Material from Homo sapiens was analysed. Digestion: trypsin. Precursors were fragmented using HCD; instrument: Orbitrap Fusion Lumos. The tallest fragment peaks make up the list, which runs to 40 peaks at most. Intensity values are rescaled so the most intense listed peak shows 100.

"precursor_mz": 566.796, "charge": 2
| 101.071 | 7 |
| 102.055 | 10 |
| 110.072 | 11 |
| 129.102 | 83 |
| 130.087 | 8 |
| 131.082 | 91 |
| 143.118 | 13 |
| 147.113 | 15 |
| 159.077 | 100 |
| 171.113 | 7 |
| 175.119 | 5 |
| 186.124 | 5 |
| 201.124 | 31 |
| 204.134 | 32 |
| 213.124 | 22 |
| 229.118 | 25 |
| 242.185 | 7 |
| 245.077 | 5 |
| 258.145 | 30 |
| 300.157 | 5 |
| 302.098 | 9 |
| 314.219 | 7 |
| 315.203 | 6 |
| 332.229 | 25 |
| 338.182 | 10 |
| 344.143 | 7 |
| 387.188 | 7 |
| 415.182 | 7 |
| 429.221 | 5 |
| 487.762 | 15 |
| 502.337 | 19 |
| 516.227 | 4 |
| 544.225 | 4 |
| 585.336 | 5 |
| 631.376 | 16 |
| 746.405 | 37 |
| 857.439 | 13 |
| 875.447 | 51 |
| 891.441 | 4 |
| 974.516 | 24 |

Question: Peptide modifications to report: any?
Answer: No, none to report.

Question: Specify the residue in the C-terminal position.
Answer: Lysine, symbol K.

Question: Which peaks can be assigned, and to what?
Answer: 102.055 E immonium, 129.102 y1-H2O, 130.087 y1-NH3, 131.082 a2, 143.118 int AV-CO, 147.113 y1, 159.077 b2, 171.113 int AV, 186.124 y2-H2O, 201.124 int VE-CO, 204.134 y2, 229.118 int VE, 242.185 int LK, 245.077 int ED, 258.145 b3, 300.157 int AVE, 302.098 int DEG, 314.219 y3-H2O, 315.203 y3-NH3, 332.229 y3, 344.143 int VED, 387.188 b4, 415.182 int AVED, 429.221 y8-H2O(2+), 487.762 y9(2+), 502.337 y5, 631.376 y6, 746.405 y7, 857.439 y8-H2O, 875.447 y8, 974.516 y9

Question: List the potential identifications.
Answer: {"SAVEDEGLKGK": "99%"}

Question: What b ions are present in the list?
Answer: b2, b3 and b4.